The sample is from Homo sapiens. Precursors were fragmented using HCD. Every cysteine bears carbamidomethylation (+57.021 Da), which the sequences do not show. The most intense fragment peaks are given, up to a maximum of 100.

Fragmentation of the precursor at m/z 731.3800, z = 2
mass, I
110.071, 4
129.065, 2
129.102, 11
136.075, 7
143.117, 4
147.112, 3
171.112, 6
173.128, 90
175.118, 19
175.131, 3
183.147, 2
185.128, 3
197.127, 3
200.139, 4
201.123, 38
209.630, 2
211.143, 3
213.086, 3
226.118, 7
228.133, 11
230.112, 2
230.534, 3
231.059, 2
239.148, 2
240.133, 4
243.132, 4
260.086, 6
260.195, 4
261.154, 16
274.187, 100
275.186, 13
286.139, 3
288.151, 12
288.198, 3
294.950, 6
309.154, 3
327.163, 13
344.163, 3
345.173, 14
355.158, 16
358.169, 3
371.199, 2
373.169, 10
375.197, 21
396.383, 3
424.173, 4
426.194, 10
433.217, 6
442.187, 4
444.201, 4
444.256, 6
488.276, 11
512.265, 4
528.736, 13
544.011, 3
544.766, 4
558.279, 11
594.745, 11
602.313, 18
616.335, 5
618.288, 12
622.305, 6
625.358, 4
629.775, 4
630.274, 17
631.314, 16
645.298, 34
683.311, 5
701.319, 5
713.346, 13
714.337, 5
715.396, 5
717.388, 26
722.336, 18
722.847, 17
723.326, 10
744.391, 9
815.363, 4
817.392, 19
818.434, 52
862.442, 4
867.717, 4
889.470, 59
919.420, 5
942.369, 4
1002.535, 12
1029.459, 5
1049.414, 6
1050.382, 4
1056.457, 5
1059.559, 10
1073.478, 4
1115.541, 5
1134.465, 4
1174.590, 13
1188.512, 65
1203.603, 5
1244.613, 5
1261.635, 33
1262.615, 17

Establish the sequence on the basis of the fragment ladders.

Precursor m/z 731.3800 at 2+ works out to 1460.745 Da neutral mass.

y ions in order from the C-terminus, measured from water plus a proton (19.018):
y1 147.112: +128.094 = K
y2 261.154: +114.042 = N
y3 375.197: +114.043 = N
y4 488.276: +113.079 = L/I
y5 616.335: +128.059 = Q
y6 717.388: +101.053 = T
y7 818.434: +101.046 = T
y8 889.470: +71.036 = A
y9 1002.535: +113.065 = L/I
y10 1059.559: +57.024 = G
y11 1174.590: +115.031 = possibly D
y12 1261.635: +87.045 = S
The gap from the last y ion to the whole peptide (MH+) is 200.12, which corresponds to possibly L/I + S, or T + V (order not shown)

Series: b; read from: N-terminus; start: a proton (1.007):
b2 201.123: +200.116 = possibly L/I + S, or T + V (order not shown)
b3 288.151: +87.028 = S

What the steps support is [200.116]S[115.031]GLATTQLNNK; they leave the rest open. Read L as L or I.

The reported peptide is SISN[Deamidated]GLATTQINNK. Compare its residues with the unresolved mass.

The gap of 200.116 is SI, calculated 200.116.
The gap of 115.031 is N[Deamidated], calculated 115.027.
The peptide's calculated mass is 1460.747 Da.

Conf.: 0.99
Peak identities:
- y1-H2O, 129.102
- y1, 147.112
- a2, 173.128
- b2, 201.123
- int SN[Deamidated]G, 260.086
- y2, 261.154
- int N[Deamidated]GL, 286.139
- b3, 288.151
- y3-NH3, 358.169
- int ISN[Deamidated]G, 373.169
- y3, 375.197
- b5-H2O, 442.187
- y4, 488.276
- y5, 616.335
- y12-H2O^2+, 622.305
- y12^2+, 631.314
- y6, 717.388
- y7, 818.434
- y8, 889.470
- y9, 1002.535
- y10, 1059.559
- y11, 1174.590
- y12-NH3, 1244.613
- y12, 1261.635